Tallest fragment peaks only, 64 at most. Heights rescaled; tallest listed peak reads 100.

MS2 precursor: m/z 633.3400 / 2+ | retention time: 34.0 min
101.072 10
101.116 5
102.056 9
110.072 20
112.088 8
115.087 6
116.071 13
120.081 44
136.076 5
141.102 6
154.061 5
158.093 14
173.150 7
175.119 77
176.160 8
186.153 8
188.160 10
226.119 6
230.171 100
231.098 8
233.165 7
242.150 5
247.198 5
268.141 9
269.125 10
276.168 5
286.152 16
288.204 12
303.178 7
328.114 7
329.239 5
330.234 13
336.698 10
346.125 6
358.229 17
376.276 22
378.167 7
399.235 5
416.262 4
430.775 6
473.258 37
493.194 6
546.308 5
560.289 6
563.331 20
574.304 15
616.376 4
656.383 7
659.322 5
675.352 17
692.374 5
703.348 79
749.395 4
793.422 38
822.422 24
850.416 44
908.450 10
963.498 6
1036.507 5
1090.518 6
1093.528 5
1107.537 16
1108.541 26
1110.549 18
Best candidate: [TMT6plex]-QDTEFIQR (98%)
Calculated monoisotopic mass: 1264.6615 Da | Precursor error: +3.2 ppm | Backbone bonds with an ion: 7 of 7 | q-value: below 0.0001 | Measured neutral mass: 1264.665 Da | Stretches of unproven order: none
Peak assignments: 101.072 imm. Q, 102.056 imm. E, 112.088 imm. R-NH3, 120.081 imm. F, 158.093 y1-NH3, 175.119 y1, 230.171 intact tag, 231.098 TE internal, 242.150 IQ internal, 286.152 y2-NH3, 303.178 y2, 328.114 DTE-H2O internal, 330.234 a1, 346.125 DTE internal, 358.229 b1, 378.167 TEF internal, 399.235 y3-NH3, 416.262 y3, 473.258 b2, 493.194 DTEF internal, 546.308 a3, 563.331 y4, 574.304 b3, 675.352 y5-NH3, 692.374 y5, 703.348 b4, 793.422 y6, 822.422 a5, 850.416 b5, 908.450 y7, 963.498 b6

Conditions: The sample was prepared from Mus musculus. Digestion of the proteins employed trypsin. MS used: Q Exactive HF.